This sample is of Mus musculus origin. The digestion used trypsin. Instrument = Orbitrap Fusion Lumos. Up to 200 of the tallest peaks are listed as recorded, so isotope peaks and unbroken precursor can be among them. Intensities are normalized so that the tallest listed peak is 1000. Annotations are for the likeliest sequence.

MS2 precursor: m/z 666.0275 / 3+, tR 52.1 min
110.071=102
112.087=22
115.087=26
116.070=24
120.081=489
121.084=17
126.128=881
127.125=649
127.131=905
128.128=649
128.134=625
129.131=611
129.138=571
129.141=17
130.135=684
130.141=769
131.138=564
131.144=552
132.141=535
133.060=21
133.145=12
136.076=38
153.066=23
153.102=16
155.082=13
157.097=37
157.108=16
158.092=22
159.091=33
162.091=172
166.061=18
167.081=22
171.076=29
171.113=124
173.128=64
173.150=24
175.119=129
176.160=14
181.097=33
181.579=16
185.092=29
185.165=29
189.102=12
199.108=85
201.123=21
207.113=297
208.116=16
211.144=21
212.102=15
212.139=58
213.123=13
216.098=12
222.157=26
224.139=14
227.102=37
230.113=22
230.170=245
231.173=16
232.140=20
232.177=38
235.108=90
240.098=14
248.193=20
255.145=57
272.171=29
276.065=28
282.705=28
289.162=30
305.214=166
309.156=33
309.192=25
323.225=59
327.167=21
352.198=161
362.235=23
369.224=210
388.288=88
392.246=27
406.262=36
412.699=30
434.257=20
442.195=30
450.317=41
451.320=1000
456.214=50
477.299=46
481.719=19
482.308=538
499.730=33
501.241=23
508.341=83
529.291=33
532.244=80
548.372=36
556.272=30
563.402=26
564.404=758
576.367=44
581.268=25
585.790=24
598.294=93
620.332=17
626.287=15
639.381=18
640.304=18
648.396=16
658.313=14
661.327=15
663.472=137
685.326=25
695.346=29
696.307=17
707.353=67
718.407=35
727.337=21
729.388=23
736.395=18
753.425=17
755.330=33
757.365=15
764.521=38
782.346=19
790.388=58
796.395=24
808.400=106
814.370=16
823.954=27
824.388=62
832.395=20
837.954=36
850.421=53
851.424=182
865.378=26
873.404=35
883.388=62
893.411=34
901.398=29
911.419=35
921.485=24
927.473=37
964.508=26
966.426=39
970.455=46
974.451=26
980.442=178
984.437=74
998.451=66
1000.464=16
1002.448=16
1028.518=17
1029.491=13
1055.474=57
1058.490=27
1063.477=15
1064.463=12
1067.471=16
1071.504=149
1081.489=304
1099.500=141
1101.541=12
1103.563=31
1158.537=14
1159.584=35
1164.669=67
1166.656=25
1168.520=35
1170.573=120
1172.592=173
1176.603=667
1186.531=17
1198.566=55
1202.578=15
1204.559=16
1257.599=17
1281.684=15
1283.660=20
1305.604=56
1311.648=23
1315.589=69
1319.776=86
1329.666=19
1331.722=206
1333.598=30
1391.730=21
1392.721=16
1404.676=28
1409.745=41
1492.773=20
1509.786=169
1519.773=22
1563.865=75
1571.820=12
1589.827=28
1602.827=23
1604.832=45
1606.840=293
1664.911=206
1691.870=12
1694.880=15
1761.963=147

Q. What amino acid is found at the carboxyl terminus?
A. Lysine [K].

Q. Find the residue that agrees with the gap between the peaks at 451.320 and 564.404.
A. They sit 113.084 apart, and that matches leucine or isoleucine (L/I) (residue mass 113.084).

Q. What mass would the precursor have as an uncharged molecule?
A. With 1.00728 as the proton mass, (m/z − 1.00728) × 3 = 1995.061 Da.

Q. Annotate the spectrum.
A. 112.087 R-NH3 immonium | 120.081 F immonium | 121.084 F immonium M+1 | 126.128 reporter | 127.125 reporter | 127.131 reporter | 128.128 reporter | 128.134 reporter | 129.131 reporter | 129.138 reporter | 129.141 reporter | 130.135 reporter | 130.141 reporter | 131.138 reporter | 131.144 reporter | 132.141 reporter | 133.145 reporter | 207.113 a2 | 208.116 a2 M+1 | 235.108 b2 | 282.705 y2++ | 305.214 whole tag | 309.156 internal PTQ-H2O | 327.167 internal PTQ | 442.195 internal PTQD | 451.320 y1 | 501.241 internal TQDR | 564.404 y2 | 598.294 internal PTQDR | 663.472 y3 | 695.346 internal PTQDRP | 718.407 y10++ | 764.521 y4 | 823.954 y12-H2O++ | 832.395 b7 | 1058.490 b9 | 1164.669 y8 | 1305.604 a12 | 1315.589 b12-H2O | 1333.598 b12 | 1563.865 y11 | 1664.911 y12 | 1761.963 y13

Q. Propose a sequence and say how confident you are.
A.
1. FSPTQDRPESSTVLK[TMTpro] (confidence 99%)